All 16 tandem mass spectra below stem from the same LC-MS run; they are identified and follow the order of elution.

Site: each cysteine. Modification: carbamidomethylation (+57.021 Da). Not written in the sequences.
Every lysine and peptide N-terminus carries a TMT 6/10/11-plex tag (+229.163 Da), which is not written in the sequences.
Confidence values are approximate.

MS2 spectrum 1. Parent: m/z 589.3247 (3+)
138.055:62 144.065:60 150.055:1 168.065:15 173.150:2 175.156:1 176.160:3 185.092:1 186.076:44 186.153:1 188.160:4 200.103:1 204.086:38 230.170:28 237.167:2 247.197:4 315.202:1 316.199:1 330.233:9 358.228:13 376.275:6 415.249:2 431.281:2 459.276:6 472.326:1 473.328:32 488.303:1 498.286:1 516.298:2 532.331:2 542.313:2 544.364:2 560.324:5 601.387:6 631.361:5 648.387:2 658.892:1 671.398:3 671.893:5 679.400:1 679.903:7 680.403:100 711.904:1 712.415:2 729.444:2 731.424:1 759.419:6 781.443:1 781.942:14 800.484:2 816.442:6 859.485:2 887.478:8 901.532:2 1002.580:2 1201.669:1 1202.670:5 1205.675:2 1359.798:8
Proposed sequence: QTTAQGAPK with O-linked sugar of composition HexNAc2 (+406.159 Da); the site is not settled
P(correct): 0.90
Peaks accounted for: 680.403 is Y0^2; 138.055 is HexNAc fragment; 144.065 is HexNAc fragment; 186.076 is HexNAc-H2O; 204.086 is HexNAc; 473.328 is y2; 230.170 is whole tag; 168.065 is HexNAc-2H2O; 781.942 is Y1^2; 358.228 is b1; 330.233 is a1; 1359.798 is Y0; 887.478 is b7; 459.276 is b2; 816.442 is b6; 601.387 is y4; 759.419 is b5; 376.275 is y1; 560.324 is b3; 631.361 is b4; 800.484 is y6; 542.313 is b3-H2O; 729.444 is y5; 859.485 is a7; 237.167 is y2^2; 1002.580 is y8; 431.281 is a2; 532.331 is a3; 901.532 is y7; 544.364 is y3; 712.415 is y5-NH3; 200.103 is internal-AQ; 731.424 is a5

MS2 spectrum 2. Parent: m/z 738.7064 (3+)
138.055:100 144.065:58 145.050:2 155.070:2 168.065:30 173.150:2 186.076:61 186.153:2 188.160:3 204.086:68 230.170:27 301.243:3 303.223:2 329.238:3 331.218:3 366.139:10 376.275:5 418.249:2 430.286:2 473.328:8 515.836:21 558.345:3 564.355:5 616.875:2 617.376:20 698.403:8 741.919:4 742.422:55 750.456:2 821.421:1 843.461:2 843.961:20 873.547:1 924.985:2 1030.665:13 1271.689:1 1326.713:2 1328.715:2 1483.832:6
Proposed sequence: TSQSTSVSTK plus O-linked sugar of composition HexNAc2Hex2 (+730.264 Da), site not determined
P(correct): 0.90
Peaks accounted for: 138.055 is HexNAc fragment; 204.086 is HexNAc; 186.076 is HexNAc-H2O; 144.065 is HexNAc fragment; 742.422 is Y0^2; 168.065 is HexNAc-2H2O; 230.170 is whole tag; 843.961 is Y1^2; 366.139 is HexHexNAc; 1483.832 is Y0; 376.275 is y1; 564.355 is y3; 331.218 is b1; 750.456 is y5; 418.249 is b2; 303.223 is a1; 821.421 is b6

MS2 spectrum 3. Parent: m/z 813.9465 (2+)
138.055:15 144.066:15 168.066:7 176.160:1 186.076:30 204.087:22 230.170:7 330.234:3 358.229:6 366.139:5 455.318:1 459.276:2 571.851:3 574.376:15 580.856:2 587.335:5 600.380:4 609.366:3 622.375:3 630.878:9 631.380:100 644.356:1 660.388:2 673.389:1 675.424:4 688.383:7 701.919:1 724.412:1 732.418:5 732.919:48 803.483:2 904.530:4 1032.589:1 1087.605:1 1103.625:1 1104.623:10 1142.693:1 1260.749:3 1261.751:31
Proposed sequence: QTQTPKT plus O-linked sugar of composition HexNAc1Hex1 (+365.132 Da), site not determined
P(correct): 0.90
Peaks accounted for: 631.380 is Y0^2; 732.919 is Y1^2; 1261.751 is Y0; 186.076 is HexNAc-H2O; 204.087 is HexNAc; 138.055 is HexNAc fragment; 574.376 is y3; 144.066 is HexNAc fragment; 168.066 is HexNAc-2H2O; 688.383 is b4; 230.170 is whole tag; 358.229 is b1; 366.139 is HexHexNAc; 587.335 is b3; 904.530 is y6; 675.424 is y4; 571.851 is b6^2; 330.234 is a1; 459.276 is b2; 803.483 is y5; 660.388 is a4; 455.318 is internal-PK; 1142.693 is b6

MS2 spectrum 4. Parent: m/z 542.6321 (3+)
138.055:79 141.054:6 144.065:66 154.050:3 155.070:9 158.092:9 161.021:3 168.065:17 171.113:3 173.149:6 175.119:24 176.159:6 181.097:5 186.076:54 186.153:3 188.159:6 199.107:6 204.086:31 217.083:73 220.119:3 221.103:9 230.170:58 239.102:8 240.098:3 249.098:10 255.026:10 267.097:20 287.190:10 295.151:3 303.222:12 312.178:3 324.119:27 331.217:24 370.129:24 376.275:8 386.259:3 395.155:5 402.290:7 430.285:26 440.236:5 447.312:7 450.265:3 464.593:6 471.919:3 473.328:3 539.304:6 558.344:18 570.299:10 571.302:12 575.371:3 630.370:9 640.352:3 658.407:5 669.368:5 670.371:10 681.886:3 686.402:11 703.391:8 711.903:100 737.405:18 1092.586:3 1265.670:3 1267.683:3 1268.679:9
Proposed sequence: TVQQPTVQHR, carrying O-linked sugar of composition HexNAc1 (+203.079 Da) at an undetermined site
P(correct): 0.90
Peaks accounted for: 711.903 is Y0^2; 138.055 is HexNAc fragment; 144.065 is HexNAc fragment; 230.170 is whole tag; 186.076 is HexNAc-H2O; 204.086 is HexNAc; 430.285 is b2; 331.217 is b1; 175.119 is y1; 558.344 is b3; 737.405 is y6; 168.065 is HexNAc-2H2O; 303.222 is a1; 686.402 is b4; 158.092 is y1-NH3; 402.290 is a2; 539.304 is y4; 199.107 is internal-PT; 181.097 is internal-PT-H2O; 658.407 is a4; 440.236 is y3; 640.352 is y5; 171.113 is internal-PT-CO; 295.151 is y2-NH3; 312.178 is y2; 1092.586 is y9

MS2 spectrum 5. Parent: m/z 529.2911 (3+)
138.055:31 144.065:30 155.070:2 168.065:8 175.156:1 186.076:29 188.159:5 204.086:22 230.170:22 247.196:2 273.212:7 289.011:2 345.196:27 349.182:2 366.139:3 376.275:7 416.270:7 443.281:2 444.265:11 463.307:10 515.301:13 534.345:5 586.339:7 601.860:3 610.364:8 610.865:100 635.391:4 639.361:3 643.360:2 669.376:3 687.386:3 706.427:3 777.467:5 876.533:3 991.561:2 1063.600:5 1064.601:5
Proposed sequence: DVAATASK with O-linked sugar of composition HexNAc1Hex1 (+365.132 Da); the site is not settled
P(correct): 0.90
Peaks accounted for: 610.865 is Y0^2; 138.055 is HexNAc fragment; 144.065 is HexNAc fragment; 186.076 is HexNAc-H2O; 345.196 is b1; 230.170 is whole tag; 204.086 is HexNAc; 515.301 is b3; 444.265 is b2; 463.307 is y2; 168.065 is HexNAc-2H2O; 416.270 is a2; 586.339 is b4; 376.275 is y1; 777.467 is y6; 534.345 is y3; 635.391 is y4; 706.427 is y5; 687.386 is b5; 876.533 is y7; 366.139 is HexHexNAc; 669.376 is b5-H2O

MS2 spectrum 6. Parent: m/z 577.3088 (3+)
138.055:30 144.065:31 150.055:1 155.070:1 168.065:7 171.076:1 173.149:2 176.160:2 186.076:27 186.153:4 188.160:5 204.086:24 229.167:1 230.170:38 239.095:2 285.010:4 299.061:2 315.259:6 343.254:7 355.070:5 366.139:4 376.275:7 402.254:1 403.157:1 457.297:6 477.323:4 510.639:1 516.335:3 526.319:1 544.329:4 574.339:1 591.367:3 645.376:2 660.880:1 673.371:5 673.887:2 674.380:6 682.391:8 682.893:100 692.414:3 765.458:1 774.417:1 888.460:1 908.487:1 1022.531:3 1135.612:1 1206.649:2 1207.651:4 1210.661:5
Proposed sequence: INSETNTK plus O-linked sugar of composition HexNAc1Hex1 (+365.132 Da), site not determined
P(correct): 0.90
Peaks accounted for: 682.893 is Y0^2; 230.170 is whole tag; 144.065 is HexNAc fragment; 138.055 is HexNAc fragment; 186.076 is HexNAc-H2O; 204.086 is HexNAc; 168.065 is HexNAc-2H2O; 376.275 is y1; 343.254 is b1; 457.297 is b2; 315.259 is a1; 673.371 is b4; 477.323 is y2; 544.329 is b3; 366.139 is HexHexNAc; 1022.531 is y7; 692.414 is y4; 516.335 is a3; 591.367 is y3; 645.376 is a4; 908.487 is y6; 774.417 is b5; 526.319 is b3-H2O; 574.339 is y3-NH3; 888.460 is b6

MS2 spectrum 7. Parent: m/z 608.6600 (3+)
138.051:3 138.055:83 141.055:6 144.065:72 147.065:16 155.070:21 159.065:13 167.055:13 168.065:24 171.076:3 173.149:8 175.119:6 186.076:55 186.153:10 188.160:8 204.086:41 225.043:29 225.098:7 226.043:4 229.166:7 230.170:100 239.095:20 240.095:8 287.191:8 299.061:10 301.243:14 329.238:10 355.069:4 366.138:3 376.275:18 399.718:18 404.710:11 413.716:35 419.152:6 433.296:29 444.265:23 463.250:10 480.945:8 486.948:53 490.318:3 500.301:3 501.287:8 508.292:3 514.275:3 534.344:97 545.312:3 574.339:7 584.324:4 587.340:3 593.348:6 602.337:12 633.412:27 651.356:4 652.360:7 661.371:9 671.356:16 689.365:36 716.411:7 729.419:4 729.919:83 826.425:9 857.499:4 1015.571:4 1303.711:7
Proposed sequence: VDGTSHVTGK plus O-linked sugar of composition HexNAc1Hex1 (+365.132 Da), site not determined
P(correct): 0.90
Peaks accounted for: 230.170 is whole tag; 534.344 is y3; 138.055 is HexNAc fragment; 729.919 is Y0^2; 144.065 is HexNAc fragment; 186.076 is HexNAc-H2O; 486.948 is Y0^3; 204.086 is HexNAc; 689.365 is b5; 413.716 is b6^2; 433.296 is y2; 633.412 is y4; 168.065 is HexNAc-2H2O; 444.265 is b2; 376.275 is y1; 671.356 is b5-H2O; 301.243 is a1; 602.337 is b4; 404.710 is b6-H2O^2; 329.238 is b1; 463.250 is b7^2; 826.425 is b6; 661.371 is a5; 501.287 is b3; 574.339 is a4; 225.098 is internal-SH; 857.499 is y6; 584.324 is b4-H2O; 1015.571 is y8; 366.138 is HexHexNAc; 508.292 is y8^2

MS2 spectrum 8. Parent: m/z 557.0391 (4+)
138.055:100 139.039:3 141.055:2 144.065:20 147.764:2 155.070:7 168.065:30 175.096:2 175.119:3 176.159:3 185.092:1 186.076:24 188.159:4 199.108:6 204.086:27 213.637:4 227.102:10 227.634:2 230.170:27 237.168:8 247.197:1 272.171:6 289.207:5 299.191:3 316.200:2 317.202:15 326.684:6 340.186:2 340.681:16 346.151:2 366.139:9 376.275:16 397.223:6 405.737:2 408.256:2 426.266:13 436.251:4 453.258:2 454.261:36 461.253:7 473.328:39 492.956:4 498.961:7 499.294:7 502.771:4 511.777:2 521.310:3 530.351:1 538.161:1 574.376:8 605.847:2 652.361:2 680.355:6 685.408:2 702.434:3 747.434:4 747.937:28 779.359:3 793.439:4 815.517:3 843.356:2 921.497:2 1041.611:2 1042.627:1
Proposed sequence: SHPELQTPK, carrying O-linked sugar of composition HexNAc2Hex2 (+730.264 Da) at an undetermined site
P(correct): 0.90
Peaks accounted for: 138.055 is HexNAc fragment; 473.328 is y2; 454.261 is b2; 168.065 is HexNAc-2H2O; 747.937 is Y0^2; 230.170 is whole tag; 204.086 is HexNAc; 186.076 is HexNAc-H2O; 144.065 is HexNAc fragment; 340.681 is b4^2; 376.275 is y1; 317.202 is b1; 426.266 is a2; 227.102 is internal-PE; 366.139 is HexHexNAc; 237.168 is y2^2; 574.376 is y3; 499.294 is Y0^3 iso1; 498.961 is Y0^3; 461.253 is b6^2; 680.355 is b4; 199.108 is internal-TP; 397.223 is b5^2; 289.207 is a1; 793.439 is b5; 436.251 is b2-H2O; 502.771 is b7-H2O^2; 702.434 is y4; 521.310 is y7^2; 815.517 is y5; 511.777 is b7^2; 1041.611 is y7; 340.186 is internal-PEL; 685.408 is y4-NH3; 652.361 is a4; 227.634 is b2^2; 921.497 is b6

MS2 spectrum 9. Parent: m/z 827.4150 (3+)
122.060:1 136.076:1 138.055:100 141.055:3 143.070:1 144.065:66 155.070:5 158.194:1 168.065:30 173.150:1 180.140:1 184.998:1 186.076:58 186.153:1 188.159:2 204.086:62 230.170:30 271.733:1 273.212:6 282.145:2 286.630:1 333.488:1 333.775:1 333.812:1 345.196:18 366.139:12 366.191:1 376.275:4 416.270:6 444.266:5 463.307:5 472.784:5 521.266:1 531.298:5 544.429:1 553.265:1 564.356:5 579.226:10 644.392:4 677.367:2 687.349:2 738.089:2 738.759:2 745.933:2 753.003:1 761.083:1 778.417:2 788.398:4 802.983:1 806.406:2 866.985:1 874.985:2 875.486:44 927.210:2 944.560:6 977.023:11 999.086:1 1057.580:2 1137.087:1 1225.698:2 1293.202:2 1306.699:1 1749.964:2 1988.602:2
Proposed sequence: DVSSSTPPSVTSK plus O-linked sugar of composition HexNAc2Hex2 (+730.264 Da), site not determined
P(correct): 0.90
Peaks accounted for: 138.055 is HexNAc fragment; 144.065 is HexNAc fragment; 204.086 is HexNAc; 186.076 is HexNAc-H2O; 875.486 is Y0^2; 230.170 is whole tag; 168.065 is HexNAc-2H2O; 345.196 is b1; 366.139 is HexHexNAc; 977.023 is Y1^2; 416.270 is a2; 944.560 is y7; 463.307 is y2; 564.356 is y3; 472.784 is y7^2; 531.298 is b3; 444.266 is b2; 376.275 is y1; 788.398 is b6-H2O; 806.406 is b6; 282.145 is internal-PPS; 778.417 is a6; 687.349 is b5-H2O; 1749.964 is Y0; 1306.699 is y11

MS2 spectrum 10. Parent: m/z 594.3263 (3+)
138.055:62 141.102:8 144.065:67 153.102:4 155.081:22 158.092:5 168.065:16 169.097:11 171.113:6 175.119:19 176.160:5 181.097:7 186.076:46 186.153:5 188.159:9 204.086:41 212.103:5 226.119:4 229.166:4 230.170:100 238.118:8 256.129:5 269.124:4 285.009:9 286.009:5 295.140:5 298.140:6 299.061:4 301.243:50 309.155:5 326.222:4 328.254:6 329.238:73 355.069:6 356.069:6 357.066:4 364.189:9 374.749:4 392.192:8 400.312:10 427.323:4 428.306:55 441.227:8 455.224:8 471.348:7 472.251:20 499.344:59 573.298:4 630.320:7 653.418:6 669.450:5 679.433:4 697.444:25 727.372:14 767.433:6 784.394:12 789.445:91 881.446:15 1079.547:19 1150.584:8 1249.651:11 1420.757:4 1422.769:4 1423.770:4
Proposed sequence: VVAPTPGPGTPAER and O-linked sugar of composition HexNAc1 (+203.079 Da), position not fixed by the fragments
P(correct): 0.90
Peaks accounted for: 230.170 is whole tag; 789.445 is Y0^2; 329.238 is b1; 144.065 is HexNAc fragment; 138.055 is HexNAc fragment; 499.344 is b3; 428.306 is b2; 301.243 is a1; 186.076 is HexNAc-H2O; 204.086 is HexNAc; 697.444 is b5; 155.081 is internal-PG; 472.251 is y4; 175.119 is y1; 1079.547 is y11; 168.065 is HexNAc-2H2O; 881.446 is y9; 727.372 is y7; 784.394 is y8; 1249.651 is y13; 169.097 is internal-AP; 400.312 is a2; 364.189 is y7^2; 441.227 is y9^2; 238.118 is internal-TPG-H2O; 1150.584 is y12; 455.224 is y4-NH3; 141.102 is internal-AP-CO; 630.320 is y6; 471.348 is a3; 298.140 is internal-PAE; 171.113 is internal-VA; 158.092 is y1-NH3; 309.155 is internal-PGPG; 669.450 is a5; 212.103 is internal-GPG; 256.129 is internal-TPG; 679.433 is b5-H2O; 573.298 is y5

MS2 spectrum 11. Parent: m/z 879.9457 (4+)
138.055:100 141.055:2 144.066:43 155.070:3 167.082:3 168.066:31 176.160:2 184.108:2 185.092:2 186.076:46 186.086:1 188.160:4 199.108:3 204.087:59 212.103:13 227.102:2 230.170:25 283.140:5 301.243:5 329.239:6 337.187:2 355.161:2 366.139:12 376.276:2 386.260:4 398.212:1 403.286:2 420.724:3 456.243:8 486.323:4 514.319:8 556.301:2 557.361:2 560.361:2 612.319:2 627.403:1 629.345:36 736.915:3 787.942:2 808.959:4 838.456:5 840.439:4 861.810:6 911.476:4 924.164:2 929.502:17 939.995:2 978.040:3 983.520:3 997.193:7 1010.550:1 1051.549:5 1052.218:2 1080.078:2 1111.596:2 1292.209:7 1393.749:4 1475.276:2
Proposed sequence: VGQDPNAVTPEQLTTSRPSK + O-linked sugar of composition HexNAc3Hex2 (+933.344 Da) (site open)
P(correct): 0.90
Peaks accounted for: 138.055 is HexNAc fragment; 204.087 is HexNAc; 186.076 is HexNAc-H2O; 144.066 is HexNAc fragment; 629.345 is b4; 168.066 is HexNAc-2H2O; 230.170 is whole tag; 212.103 is internal-PN; 366.139 is HexHexNAc; 514.319 is b3; 1292.209 is Y0^2; 861.810 is Y0^3; 329.239 is b1; 301.243 is a1; 283.140 is internal-PNA; 386.260 is b2; 840.439 is b6; 1393.749 is Y1^2; 911.476 is b7; 486.323 is a3; 736.915 is y11^2; 978.040 is y16^2; 167.082 is internal-PS-H2O; 199.108 is internal-TP; 355.161 is internal-PEQ; 227.102 is internal-PE; 560.361 is y3; 376.276 is y1; 184.108 is internal-PN-CO; 1111.596 is b9; 612.319 is b4-NH3; 185.092 is internal-PS; 1010.550 is b8; 186.086 is internal-GQ

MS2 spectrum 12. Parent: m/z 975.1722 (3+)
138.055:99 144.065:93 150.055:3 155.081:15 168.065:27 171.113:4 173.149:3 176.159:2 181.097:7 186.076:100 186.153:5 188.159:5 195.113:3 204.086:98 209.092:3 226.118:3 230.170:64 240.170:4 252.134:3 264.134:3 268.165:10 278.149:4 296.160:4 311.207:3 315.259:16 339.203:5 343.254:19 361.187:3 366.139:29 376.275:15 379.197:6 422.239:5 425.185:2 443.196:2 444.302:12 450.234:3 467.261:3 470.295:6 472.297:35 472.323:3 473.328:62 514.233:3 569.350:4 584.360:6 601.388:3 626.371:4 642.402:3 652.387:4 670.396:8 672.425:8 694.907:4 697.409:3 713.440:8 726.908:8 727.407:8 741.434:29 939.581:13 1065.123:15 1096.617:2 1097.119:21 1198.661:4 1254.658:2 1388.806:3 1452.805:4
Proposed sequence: LEPTAPPTM[Oxidation]APGLAQPK + O-linked sugar of composition HexNAc2Hex2 (+730.264 Da) (site open)
P(correct): 0.90
Peaks accounted for: 186.076 is HexNAc-H2O; 138.055 is HexNAc fragment; 204.086 is HexNAc; 144.065 is HexNAc fragment; 230.170 is whole tag; 473.328 is y2; 472.297 is b2; 741.434 is b5; 366.139 is HexHexNAc; 168.065 is HexNAc-2H2O; 1097.119 is Y0^2; 343.254 is b1; 315.259 is a1; 376.275 is y1; 155.081 is internal-PG; 939.581 is y7; 444.302 is a2; 268.165 is internal-PGL; 670.396 is b4; 713.440 is a5; 672.425 is y4; 727.407 is y12^2 iso1; 726.908 is y12^2; 584.360 is y3-NH3; 470.295 is y7^2; 339.203 is internal-APGL; 278.149 is internal-PPT-H2O; 652.387 is b4-H2O; 694.907 is y12-CH4SO^2; 1198.661 is Y1^2; 171.113 is internal-GL; 1452.805 is y12; 569.350 is b3; 296.160 is internal-PPT; 601.388 is y3; 195.113 is internal-PP; 514.233 is internal-PPTM[Oxidation]A; 1388.806 is y12-CH4SO; 642.402 is a4; 467.261 is internal-PGLAQ; 226.118 is internal-QP; 443.196 is internal-PPTM[Oxidation]; 1254.658 is b10

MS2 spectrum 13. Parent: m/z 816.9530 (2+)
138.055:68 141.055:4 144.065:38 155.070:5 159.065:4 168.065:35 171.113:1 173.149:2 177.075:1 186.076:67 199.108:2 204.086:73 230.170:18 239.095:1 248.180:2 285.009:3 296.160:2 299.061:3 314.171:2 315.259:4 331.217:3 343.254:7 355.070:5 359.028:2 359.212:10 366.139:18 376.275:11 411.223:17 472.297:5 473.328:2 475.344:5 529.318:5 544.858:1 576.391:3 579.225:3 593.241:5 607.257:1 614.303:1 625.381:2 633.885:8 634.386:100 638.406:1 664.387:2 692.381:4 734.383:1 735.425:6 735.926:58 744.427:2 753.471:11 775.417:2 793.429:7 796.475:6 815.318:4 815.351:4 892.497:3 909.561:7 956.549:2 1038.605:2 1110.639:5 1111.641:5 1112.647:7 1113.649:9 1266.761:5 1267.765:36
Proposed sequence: ELGYT[Glycan:O-HexNAc1Hex1]VK
P(correct): 0.90
Modifications: O-linked sugar of composition HexNAc1Hex1 on T5
Calculated monoisotopic mass: 1631.8911 Da
Protein's organism: Homo sapiens
Residues the ladder does not order: none
Peaks accounted for: 634.386 is Y0^2; 204.086 is HexNAc; 138.055 is HexNAc fragment; 186.076 is HexNAc-H2O; 735.926 is Y1^2; 144.065 is HexNAc fragment; 1267.765 is Y0; 168.065 is HexNAc-2H2O; 230.170 is whole tag; 366.139 is HexHexNAc; 376.275 is y1; 359.212 is b1; 793.429 is b5; 909.561 is y6; 796.475 is y5; 529.318 is b3; 475.344 is y2; 472.297 is b2; 692.381 is b4; 331.217 is a1; 576.391 is y3; 892.497 is b6; 664.387 is a4; 775.417 is b5-H2O; 171.113 is internal-LG

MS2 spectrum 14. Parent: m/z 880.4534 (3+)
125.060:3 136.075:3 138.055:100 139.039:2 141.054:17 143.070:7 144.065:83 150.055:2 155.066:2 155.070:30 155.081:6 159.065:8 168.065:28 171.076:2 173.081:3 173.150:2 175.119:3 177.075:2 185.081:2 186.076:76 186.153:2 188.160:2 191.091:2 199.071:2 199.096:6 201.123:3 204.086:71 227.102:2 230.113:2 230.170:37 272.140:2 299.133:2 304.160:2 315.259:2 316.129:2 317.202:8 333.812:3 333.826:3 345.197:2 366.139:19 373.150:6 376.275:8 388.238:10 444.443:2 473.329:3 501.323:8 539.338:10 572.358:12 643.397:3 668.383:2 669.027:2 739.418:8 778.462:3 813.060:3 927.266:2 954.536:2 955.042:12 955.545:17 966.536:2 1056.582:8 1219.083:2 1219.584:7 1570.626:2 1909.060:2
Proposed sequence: SALAAAQTQVAEYK + O-linked sugar of composition HexNAc2Hex2 (+730.264 Da) (site open)
P(correct): 0.90
Peaks accounted for: 138.055 is HexNAc fragment; 144.065 is HexNAc fragment; 186.076 is HexNAc-H2O; 204.086 is HexNAc; 230.170 is whole tag; 168.065 is HexNAc-2H2O; 366.139 is HexHexNAc; 955.545 is Y0^2 iso1; 955.042 is Y0^2; 572.358 is b4; 388.238 is b2; 539.338 is y2; 1056.582 is Y1^2; 317.202 is b1; 376.275 is y1; 739.418 is y4; 501.323 is b3; 136.075 is immonium Y; 643.397 is b5; 473.329 is a3; 668.383 is y3; 230.113 is internal-QT; 1909.060 is Y0; 966.536 is y6

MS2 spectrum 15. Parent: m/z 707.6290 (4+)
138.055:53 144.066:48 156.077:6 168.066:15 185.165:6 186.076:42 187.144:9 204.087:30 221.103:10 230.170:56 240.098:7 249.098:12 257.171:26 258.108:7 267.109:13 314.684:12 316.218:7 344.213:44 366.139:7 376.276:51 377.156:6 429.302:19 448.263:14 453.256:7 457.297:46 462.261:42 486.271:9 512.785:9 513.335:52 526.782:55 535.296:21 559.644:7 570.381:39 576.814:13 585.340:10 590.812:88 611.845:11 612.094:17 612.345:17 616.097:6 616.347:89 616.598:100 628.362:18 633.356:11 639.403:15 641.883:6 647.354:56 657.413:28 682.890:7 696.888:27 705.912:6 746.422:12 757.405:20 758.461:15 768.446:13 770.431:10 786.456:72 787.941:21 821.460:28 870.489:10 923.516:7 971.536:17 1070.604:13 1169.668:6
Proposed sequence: NLLSEHEQLVVTLEDHK and O-linked sugar of composition HexNAc1Hex1 (+365.132 Da), position not fixed by the fragments
P(correct): 0.90
Peaks accounted for: 616.598 is Y0^4 iso1; 616.347 is Y0^4; 590.812 is b8^2; 786.456 is b5; 647.354 is b9^2; 230.170 is whole tag; 526.782 is b7^2; 138.055 is HexNAc fragment; 513.335 is y2; 376.276 is y1; 144.066 is HexNAc fragment; 457.297 is b2; 344.213 is b1; 462.261 is b6^2; 186.076 is HexNAc-H2O; 570.381 is b3; 204.087 is HexNAc; 821.460 is Y0^3; 657.413 is b4; 696.888 is b10^2; 257.171 is y2^2; 787.941 is b12-H2O^2; 757.405 is y4; 429.302 is a2; 628.362 is y3; 971.536 is y6; 639.403 is b4-H2O; 758.461 is a5; 168.066 is HexNAc-2H2O; 267.109 is internal-EH; 768.446 is b5-H2O; 1070.604 is y7; 249.098 is internal-EH-H2O; 314.684 is y3^2; 746.422 is b11^2; 870.489 is y5; 770.431 is y11^2; 585.340 is y8^2; 486.271 is y6^2; 366.139 is HexHexNAc; 316.218 is a1; 559.644 is y12^3; 240.098 is internal-EQ-H2O; 258.108 is internal-EQ; 923.516 is b6; 453.256 is b6-H2O^2; 705.912 is y10^2; 641.883 is y9^2; 1169.668 is y8

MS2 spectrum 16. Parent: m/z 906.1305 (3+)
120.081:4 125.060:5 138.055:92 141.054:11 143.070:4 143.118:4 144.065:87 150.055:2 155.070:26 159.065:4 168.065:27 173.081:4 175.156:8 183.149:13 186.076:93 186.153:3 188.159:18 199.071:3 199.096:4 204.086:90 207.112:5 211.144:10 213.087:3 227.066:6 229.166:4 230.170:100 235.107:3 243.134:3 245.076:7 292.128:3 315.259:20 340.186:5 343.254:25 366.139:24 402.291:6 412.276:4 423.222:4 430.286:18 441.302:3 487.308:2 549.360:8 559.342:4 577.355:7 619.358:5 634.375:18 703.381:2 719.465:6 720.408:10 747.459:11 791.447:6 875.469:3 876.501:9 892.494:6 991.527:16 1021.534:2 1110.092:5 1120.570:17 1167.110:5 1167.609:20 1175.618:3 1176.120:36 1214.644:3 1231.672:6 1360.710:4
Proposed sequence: LSFGLEDEPLETATKEN + O-linked sugar of composition HexNAc1Hex1 (+365.132 Da) (site open)
P(correct): 0.90
Peaks accounted for: 230.170 is whole tag; 186.076 is HexNAc-H2O; 138.055 is HexNAc fragment; 204.086 is HexNAc; 144.065 is HexNAc fragment; 1176.120 is Y0^2; 168.065 is HexNAc-2H2O; 343.254 is b1; 366.139 is HexHexNAc; 315.259 is a1; 430.286 is b2; 634.375 is b4; 1120.570 is b8; 991.527 is b7; 183.149 is internal-PL-CO; 747.459 is b5; 211.144 is internal-PL; 720.408 is y4; 876.501 is b6; 549.360 is a3; 577.355 is b3; 245.076 is y2-NH3; 402.291 is a2; 892.494 is y6; 791.447 is y5; 719.465 is a5; 1231.672 is y9; 1110.092 is b16^2; 619.358 is y3; 340.186 is internal-EPL; 207.112 is internal-SF-CO; 412.276 is b2-H2O; 559.342 is b3-H2O; 1360.710 is y10; 120.081 is immonium F; 235.107 is internal-SF; 243.134 is internal-LE; 292.128 is internal-SFG; 1214.644 is y9-NH3; 875.469 is y6-NH3; 487.308 is internal-KE; 1021.534 is y7; 703.381 is y4-NH3

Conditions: This one is from Homo sapiens. The study asks which biological pathways depend on each of the three main O-glycan initiating enzymes (GalNAc-T1, T2, T3) in keratinocytes. Isogenic HaCaT knockout lines were compared with wild type using transcriptomics, phosphoproteomics and differential O-glycoproteomics. These runs are high pH fractions of one TMT10plex-labelled mix of wild type and knockout clones, enriched for O-glycopeptides by Jacalin lectin. Recorded for this sample: run type: fraction series; strain: HaCaT; material: keratinocyte cell line; extract: Jacalin lectin enriched desialylated O-glycopeptides; method: TMT10plex, Orbitrap Fusion, HCD/ETD; mixed conditions: wild type, GALNT1 knockout, GALNT2 knockout, GALNT3 knockout (three clones each); fraction: high pH fraction 4. Digested with trypsin.